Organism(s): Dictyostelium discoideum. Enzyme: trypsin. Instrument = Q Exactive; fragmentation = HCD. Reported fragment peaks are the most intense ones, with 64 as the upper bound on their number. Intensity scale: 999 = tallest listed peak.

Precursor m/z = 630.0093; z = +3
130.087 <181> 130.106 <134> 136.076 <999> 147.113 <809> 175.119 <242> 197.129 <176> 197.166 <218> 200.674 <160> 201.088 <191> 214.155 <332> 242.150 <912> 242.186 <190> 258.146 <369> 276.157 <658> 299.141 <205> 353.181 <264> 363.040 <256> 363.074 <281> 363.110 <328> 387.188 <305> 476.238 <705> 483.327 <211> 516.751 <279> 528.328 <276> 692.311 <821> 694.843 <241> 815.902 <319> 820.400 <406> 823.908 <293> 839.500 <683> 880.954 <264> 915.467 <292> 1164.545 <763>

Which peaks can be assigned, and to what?
147.11 = y1; 276.16 = y2; 476.24 = y4; 692.31 = y6; 820.40 = y7; 1164.55 = y10; 823.91 = y14^2; 242.19 = b2; 483.33 = b4; 839.50 = b7; 130.09 = y1-NH3; 258.15 = y2-H2O; 387.19 = y3-H2O; 516.75 = y9-NH3^2; 694.84 = y12-NH3^2; 201.09 = internal AE; 214.16 = internal LQ-CO; 242.15 = internal LQ

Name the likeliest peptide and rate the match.
KLQLQLDQTKTDAEEK (confidence 0.99)

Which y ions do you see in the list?
y1, y2, y4, y6, y7, y10 and y14.